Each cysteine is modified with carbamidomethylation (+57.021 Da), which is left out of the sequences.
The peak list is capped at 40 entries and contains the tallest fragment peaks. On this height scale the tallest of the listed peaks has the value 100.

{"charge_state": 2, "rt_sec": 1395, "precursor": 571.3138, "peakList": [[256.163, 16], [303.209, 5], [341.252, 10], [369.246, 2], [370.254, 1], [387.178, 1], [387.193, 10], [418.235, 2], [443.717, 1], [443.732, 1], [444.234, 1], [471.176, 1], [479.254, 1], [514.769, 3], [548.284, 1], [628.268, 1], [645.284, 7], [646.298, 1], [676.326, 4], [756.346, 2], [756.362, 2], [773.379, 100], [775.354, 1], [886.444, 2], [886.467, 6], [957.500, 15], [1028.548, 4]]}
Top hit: LAAIPEEDRK [near certain, 99%]
Modifications: none; Elemental formula: C49H84N14O17; Monoisotopic mass: 1140.6139 Da; Precursor error: -0.7 ppm; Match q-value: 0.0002; Protein match: Uncharacterized protein (NEF87_004051, A0ABY6HWK5); Residues: 69-78; Organism: Candidatus Lokiarchaeum; Observed mass: 1140.613 Da
Marked peaks: 773.38 -> y6, 256.16 -> b3, 957.50 -> y8, 341.25 -> a4, 387.19 -> y6^2, 886.47 -> y7, 303.21 -> y2, 1028.55 -> y9, 676.33 -> y5, 514.77 -> y9^2, 369.25 -> b4, 418.24 -> y3, 756.35 -> y6-NH3, 479.25 -> y8^2, 471.18 -> internal-PEED, 443.73 -> y7^2

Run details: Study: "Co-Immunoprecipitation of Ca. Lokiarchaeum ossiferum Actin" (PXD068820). Species of origin: Candidatus Lokiarchaeum ossiferum. Mild formaldehyde crosslinking, detergent lysis, anti-Lokiactin or IgG magnetic-bead IP; on-bead LysC/trypsin digestion, C18 StageTips; nanoLC (Aurora C18, 60 min gradient) on timsTOF HT in DDA-PASEF mode; FragPipe label-free quantification. Sample conditions: material: formaldehyde-crosslinked cell lysate; treatment: anti-Lokiactin antibody pull-down; extract: immunoprecipitation, on-bead digest. Proteins were subjected to digestion with trypsin. Acquired on timsTOF HT.